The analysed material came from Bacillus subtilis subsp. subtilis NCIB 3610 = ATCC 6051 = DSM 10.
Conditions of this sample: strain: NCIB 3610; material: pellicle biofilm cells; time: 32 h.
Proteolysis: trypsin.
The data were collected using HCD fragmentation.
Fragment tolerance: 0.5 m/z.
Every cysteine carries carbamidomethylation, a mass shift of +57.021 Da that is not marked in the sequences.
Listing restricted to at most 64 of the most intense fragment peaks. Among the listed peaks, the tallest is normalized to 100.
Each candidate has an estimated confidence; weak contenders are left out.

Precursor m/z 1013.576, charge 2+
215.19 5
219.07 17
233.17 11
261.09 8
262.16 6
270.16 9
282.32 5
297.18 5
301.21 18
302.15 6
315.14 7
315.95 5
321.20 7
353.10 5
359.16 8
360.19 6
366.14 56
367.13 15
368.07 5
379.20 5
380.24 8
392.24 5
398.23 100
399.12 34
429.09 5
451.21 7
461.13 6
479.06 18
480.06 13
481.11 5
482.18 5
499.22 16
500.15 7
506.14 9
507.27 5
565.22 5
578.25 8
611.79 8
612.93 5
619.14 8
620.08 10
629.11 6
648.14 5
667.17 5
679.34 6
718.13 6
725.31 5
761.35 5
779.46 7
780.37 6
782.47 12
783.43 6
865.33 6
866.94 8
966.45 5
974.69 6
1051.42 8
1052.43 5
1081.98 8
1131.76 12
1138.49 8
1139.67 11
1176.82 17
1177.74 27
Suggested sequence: SMFIVSANPLALGLLTPPGK (0.99)
Formula: C94H156N22O25S; Intensity explained: 46%; Bonds covered: 8 of 19; Protein's organism: Bacillus subtilis; Neutral mass: 2025.137 Da; Residues the ladder does not order: S1-M2, I4-V5, S6-N8, P9-L12, G13-L15, P18-K20
Labelled peaks:
y3 301.21
y4 398.23
y5 499.22
y8 782.47
y12 1176.82
b2 219.07
b3 366.14
b5 578.25
y4-H2O 380.24
b4-H2O 461.13
a4 451.21
b3 iso1 367.13
y4 iso1 399.12
y8 iso1 783.43